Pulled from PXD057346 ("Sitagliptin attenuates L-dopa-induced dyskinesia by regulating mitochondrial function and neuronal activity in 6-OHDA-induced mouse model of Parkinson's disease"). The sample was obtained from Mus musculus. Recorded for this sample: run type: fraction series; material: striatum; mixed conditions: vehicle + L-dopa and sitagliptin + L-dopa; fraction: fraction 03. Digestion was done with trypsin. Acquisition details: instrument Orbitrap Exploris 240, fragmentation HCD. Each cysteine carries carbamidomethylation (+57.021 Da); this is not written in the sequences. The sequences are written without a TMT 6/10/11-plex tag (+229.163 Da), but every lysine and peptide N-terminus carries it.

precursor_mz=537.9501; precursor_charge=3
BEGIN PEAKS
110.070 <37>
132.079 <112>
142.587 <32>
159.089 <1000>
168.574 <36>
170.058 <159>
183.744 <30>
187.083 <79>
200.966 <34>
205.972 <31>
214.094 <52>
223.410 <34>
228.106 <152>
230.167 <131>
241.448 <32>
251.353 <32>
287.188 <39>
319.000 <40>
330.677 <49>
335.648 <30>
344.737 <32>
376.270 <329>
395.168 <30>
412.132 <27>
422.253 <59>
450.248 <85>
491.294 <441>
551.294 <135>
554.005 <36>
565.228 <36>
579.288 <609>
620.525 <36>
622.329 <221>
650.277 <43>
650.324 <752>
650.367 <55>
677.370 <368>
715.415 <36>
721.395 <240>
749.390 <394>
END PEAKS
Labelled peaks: 376.270: y(1); 491.294: y(2); 677.370: y(3); 287.188: b(1); 450.248: b(2); 579.288: b(3); 650.324: b(4); 749.390: b(5); 330.677: y(3)-NH3++; 422.253: a(2); 551.294: a(3); 622.329: a(4); 721.395: a(5); 159.089: imm W; 230.167: intact tag
Top hit: GYEAVWWDK, 0.99
Modified residues: only the fixed ones
Chemical formula: C72[13C]8H112N14[15N]2O19
Calculated mass: 1610.8499 Da
Bonds covered: 8 of 8
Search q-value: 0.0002
Protein: Josephin-1 (Josd1, Q9DBJ6)
Residues: 95-103